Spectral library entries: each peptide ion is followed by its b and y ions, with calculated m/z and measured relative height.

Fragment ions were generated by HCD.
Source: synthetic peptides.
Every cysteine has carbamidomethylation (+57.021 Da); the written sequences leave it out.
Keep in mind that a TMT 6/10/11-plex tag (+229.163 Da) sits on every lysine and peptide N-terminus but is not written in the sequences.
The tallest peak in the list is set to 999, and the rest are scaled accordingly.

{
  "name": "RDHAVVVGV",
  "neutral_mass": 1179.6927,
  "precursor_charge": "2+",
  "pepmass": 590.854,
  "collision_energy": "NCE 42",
  "ms2": [[118.086,60,"y1"],[175.108,120,"y2"],[274.176,20,"y3"],[355.201,789,"b4 2+"],[386.271,40,"b1"],[404.735,999,"b5 2+"],[454.269,420,"b6 2+"],[501.298,110,"b2"],[503.803,60,"b7 2+"],[532.314,20,"b8 2+"],[638.357,60,"b3"],[709.394,120,"b4"],[808.463,130,"b5"],[907.531,60,"b6"]]
}

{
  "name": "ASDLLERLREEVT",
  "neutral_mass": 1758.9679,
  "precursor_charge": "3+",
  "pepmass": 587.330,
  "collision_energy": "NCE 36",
  "ms2": [[120.066,160,"y1"],[219.134,30,"y2"],[301.207,40,"b1"],[388.239,30,"b2"],[451.756,150,"y7 2+"],[503.266,999,"b3"],[507.793,80,"b7 2+"],[516.278,30,"y8 2+"],[572.820,30,"y9 2+"],[616.350,320,"b4"],[629.362,609,"y10 2+"],[633.320,40,"y5"],[729.434,100,"b5"],[746.404,90,"y6"],[771.428,70,"b11 2+"],[858.477,40,"b6"]]
}

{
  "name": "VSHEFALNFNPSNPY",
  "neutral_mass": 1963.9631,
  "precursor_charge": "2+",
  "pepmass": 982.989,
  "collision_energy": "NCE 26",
  "ms2": [[279.134,839,"y2"],[329.239,30,"b1"],[393.177,170,"y3"],[416.271,20,"b2"],[507.285,60,"b7 2+"],[553.330,70,"b3"],[564.306,290,"b8 2+"],[577.262,539,"y5"],[637.840,340,"b9 2+"],[682.372,120,"b4"],[691.305,80,"y6"],[694.862,999,"b10 2+"],[743.388,120,"b11 2+"],[786.904,140,"b12 2+"],[829.441,100,"b5"],[843.925,450,"b13 2+"],[892.452,40,"b14 2+"],[900.478,140,"b6"],[952.416,20,"y8"],[1013.562,190,"b7"],[1127.605,110,"b8"],[1274.673,120,"b9"],[1388.716,260,"b10"],[1572.801,10,"b12"],[1686.844,30,"b13"]]
}

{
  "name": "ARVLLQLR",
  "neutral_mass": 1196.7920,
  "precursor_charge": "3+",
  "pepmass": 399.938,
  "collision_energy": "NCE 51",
  "ms2": [[175.119,999,"y1"],[229.158,899,"b2 2+"],[278.692,125,"b3 2+"],[288.203,175,"y2"],[301.207,537,"b1"],[335.234,162,"b4 2+"],[371.253,37,"y6 2+"],[391.776,25,"b5 2+"],[416.262,137,"y3"],[457.308,100,"b2"],[512.347,137,"b7 2+"],[529.346,187,"y4"],[556.377,50,"b3"],[642.430,125,"y5"],[669.461,50,"b4"],[741.498,37,"y6"]]
}

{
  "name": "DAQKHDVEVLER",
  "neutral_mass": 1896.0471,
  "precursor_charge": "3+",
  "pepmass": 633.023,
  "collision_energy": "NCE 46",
  "ms2": [[175.119,999,"y1"],[304.162,90,"y2"],[345.197,569,"b1"],[416.234,250,"b2"],[417.246,130,"y3"],[451.279,380,"b4 2+"],[498.759,100,"y8 2+"],[516.314,390,"y4"],[519.808,120,"b5 2+"],[544.293,280,"b3"],[577.322,769,"b6 2+"],[626.856,100,"b7 2+"],[645.357,90,"y5"],[677.388,140,"y9 2+"],[691.377,240,"b8 2+"],[741.417,30,"y10 2+"],[744.425,589,"y6"],[776.936,30,"y11 2+"],[859.452,180,"y7"],[901.551,10,"b4"],[996.511,240,"y8"]]
}

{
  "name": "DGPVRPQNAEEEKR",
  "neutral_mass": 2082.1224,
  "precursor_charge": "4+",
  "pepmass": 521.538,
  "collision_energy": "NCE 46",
  "ms2": [[175.119,450,"y1"],[266.692,440,"y2 2+"],[331.213,120,"y3 2+"],[345.197,390,"b1"],[377.724,120,"b5 2+"],[395.735,170,"y4 2+"],[402.219,999,"b2"],[426.250,10,"b6 2+"],[460.256,10,"y5 2+"],[490.280,180,"b7 2+"],[495.775,60,"y6 2+"],[499.271,120,"b3"],[532.377,40,"y2"],[547.301,280,"b8 2+"],[552.796,120,"y7 2+"],[561.311,20,"y12 3+"],[580.318,280,"y13 3+"],[582.820,80,"b9 2+"],[598.340,220,"b4"],[616.825,100,"y8 2+"],[637.011,70,"b13 3+"],[647.341,170,"b10 2+"],[661.419,20,"y3"],[665.352,410,"y9 2+"],[711.862,90,"b11 2+"],[743.402,10,"y10 2+"],[776.384,90,"b12 2+"],[790.462,30,"y4"],[990.542,30,"y6"],[1104.585,40,"y7"],[1232.643,10,"y8"],[1329.696,10,"y9"]]
}